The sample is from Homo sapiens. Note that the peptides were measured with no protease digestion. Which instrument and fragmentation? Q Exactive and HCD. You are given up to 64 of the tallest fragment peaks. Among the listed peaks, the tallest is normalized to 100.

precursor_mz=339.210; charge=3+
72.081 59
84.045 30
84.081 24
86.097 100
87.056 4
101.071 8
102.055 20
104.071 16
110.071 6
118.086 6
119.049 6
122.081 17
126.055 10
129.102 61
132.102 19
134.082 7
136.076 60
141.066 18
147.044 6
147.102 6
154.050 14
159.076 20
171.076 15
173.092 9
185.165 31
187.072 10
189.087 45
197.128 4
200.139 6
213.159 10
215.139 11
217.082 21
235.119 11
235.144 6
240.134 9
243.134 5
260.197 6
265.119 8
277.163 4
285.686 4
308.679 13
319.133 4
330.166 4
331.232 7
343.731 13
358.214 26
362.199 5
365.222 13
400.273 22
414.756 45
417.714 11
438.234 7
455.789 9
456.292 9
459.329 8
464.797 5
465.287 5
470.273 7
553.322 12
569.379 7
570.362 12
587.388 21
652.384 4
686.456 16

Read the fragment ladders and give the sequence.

The neutral mass of the precursor (m/z 339.210, 3+) is 1014.608 Da.

y ladder, read from the C-terminal end, beginning with water plus a proton (19.018):
y1 132.102: +113.084 = L/I
y2 260.197: +128.095 = K
y3 331.232: +71.035 = A
y4 459.329: +128.097 = K
y5 587.388: +128.059 = Q
y6 686.456: +99.068 = V
Difference between MH+ and the last y ion: 329.16 = unidentified residues

b series (read from the N-terminus; start 1.007, a proton):
b2 217.082: +216.075 = maybe C + L/I, or D + T, or E + S; order not shown
b3 330.166: +113.084 = L/I

So far the sequence reads [gap 216.075]LVQKAKL, with masses in place of the unread parts. Each L may be isoleucine.

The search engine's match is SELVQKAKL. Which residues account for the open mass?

216.075 Da is SE, whose residues add up to 216.075.
Whole peptide: calculated 1014.607 Da, measured 1014.608.

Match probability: 0.99
Peaks accounted for: 72.081 immonium V | 84.045 immonium E-H2O | 84.081 immonium K-NH3 | 86.097 immonium L/I | 101.071 immonium Q | 102.055 immonium E | 132.102 y1 | 189.087 a2 | 217.082 b2 | 260.197 y2 | 285.686 y5-NH3 2+ | 330.166 b3 | 331.232 y3 | 343.731 y6 2+ | 400.273 y7 2+ | 455.789 y8-H2O 2+ | 456.292 QKAK internal | 459.329 y4 | 464.797 y8 2+ | 570.362 y5-NH3 | 587.388 y5 | 686.456 y6